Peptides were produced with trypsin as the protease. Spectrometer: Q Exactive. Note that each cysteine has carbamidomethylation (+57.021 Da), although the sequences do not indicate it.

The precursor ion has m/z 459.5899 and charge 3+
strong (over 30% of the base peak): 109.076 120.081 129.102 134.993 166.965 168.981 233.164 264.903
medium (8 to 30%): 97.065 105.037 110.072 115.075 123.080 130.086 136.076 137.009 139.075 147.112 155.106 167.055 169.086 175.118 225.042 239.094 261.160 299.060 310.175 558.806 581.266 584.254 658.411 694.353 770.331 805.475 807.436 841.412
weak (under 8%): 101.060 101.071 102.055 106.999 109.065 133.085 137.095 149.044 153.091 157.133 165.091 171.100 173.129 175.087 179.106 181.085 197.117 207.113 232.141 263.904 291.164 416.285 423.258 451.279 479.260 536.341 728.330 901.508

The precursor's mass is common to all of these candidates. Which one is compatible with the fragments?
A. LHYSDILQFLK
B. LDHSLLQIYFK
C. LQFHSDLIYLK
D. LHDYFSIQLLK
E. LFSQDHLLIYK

E

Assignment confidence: 0.99
Peak identities: Imm-Q at 101.07, Imm-H at 110.07, Imm-F at 120.08, y1-H2O at 129.10, y1-NH3 at 130.09, Imm-Y at 136.08, y1 at 147.11, a2 at 233.16, b2 at 261.16, y2 at 310.18, y3 at 423.26, int(DHLL) at 479.26, y4 at 536.34, y9²⁺ at 558.81, b6 at 728.33, b7 at 841.41, y7 at 901.51